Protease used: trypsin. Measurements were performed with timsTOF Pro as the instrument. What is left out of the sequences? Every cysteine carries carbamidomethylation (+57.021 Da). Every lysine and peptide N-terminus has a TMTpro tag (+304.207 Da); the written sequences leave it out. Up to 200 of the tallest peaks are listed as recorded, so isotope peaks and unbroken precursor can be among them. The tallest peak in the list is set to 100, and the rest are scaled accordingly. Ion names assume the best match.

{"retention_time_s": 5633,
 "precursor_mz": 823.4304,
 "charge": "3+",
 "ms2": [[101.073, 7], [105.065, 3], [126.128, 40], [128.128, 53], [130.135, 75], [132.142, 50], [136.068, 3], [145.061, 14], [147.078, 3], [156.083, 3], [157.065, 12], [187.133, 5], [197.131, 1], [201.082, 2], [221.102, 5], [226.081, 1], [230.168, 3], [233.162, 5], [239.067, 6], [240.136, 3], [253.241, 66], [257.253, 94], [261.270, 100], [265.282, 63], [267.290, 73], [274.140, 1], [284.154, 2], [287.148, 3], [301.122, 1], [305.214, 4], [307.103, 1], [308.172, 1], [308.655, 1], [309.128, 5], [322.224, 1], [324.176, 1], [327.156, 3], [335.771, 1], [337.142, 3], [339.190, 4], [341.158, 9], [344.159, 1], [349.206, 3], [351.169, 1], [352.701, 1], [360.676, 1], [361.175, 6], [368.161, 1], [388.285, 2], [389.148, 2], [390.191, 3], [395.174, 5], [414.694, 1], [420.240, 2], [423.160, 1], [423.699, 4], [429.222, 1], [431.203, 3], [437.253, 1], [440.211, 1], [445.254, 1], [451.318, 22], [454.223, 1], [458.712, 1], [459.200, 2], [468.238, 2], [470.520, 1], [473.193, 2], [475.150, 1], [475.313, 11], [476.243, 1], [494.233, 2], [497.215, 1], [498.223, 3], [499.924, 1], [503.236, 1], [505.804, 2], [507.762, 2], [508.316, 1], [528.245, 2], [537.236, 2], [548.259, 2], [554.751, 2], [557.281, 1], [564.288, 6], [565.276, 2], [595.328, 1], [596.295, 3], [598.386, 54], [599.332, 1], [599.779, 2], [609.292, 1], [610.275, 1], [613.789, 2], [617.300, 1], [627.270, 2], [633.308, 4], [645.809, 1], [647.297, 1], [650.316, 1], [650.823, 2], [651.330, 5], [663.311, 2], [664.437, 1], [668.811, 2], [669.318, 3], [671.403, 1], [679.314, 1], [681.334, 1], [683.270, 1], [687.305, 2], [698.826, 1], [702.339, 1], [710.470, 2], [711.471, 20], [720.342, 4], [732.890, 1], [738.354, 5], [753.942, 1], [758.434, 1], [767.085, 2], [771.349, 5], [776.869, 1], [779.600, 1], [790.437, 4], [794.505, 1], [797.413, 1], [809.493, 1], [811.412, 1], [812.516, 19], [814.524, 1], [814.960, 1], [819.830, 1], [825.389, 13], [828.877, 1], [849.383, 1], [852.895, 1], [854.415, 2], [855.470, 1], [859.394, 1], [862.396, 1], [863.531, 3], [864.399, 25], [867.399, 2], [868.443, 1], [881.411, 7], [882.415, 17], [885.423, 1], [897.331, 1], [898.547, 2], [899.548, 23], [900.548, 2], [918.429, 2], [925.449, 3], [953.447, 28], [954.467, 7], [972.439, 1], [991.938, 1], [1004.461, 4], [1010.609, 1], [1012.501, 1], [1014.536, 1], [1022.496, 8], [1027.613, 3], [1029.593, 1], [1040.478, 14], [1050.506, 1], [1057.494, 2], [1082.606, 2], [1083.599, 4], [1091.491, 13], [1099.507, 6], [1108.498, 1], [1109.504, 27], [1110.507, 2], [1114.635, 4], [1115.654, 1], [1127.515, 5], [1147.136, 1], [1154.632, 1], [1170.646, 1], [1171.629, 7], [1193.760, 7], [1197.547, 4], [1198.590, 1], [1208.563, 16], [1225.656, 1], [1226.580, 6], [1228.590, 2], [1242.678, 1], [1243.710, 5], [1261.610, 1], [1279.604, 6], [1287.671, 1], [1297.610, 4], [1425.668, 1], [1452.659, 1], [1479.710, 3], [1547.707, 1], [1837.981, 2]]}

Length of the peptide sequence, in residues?
Residue count: 20.

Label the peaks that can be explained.
ion	m/z
tag reporter	130.135
y2	598.386
tag reporter	128.128
tag reporter	132.142
tag reporter	126.128
b8	953.447
b10-H2O	1109.504
b7-H2O	864.399
y5	899.548
y1	451.318
y3	711.471
y4	812.516
b7	882.415
b11-H2O	1208.563
b9	1040.478
b6	825.389
b12-H2O	1279.604
b3	564.288
b11	1226.580
b4	651.330
b10	1127.515
b5	738.354
intact tag	305.214
b12	1297.610
b5-H2O	720.342
y7	1114.635
b4-H2O	633.308
y6	1027.613
a8	925.449
b10-H2O 13C	1110.507
a7	854.415
y5 13C	900.548
b1	420.240
internal SSV	274.140
a11	1198.590
y8-NH3	1154.632
y4-H2O	794.505

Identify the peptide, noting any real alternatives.
DGSSSSGASSVAGSQSTLFK 99%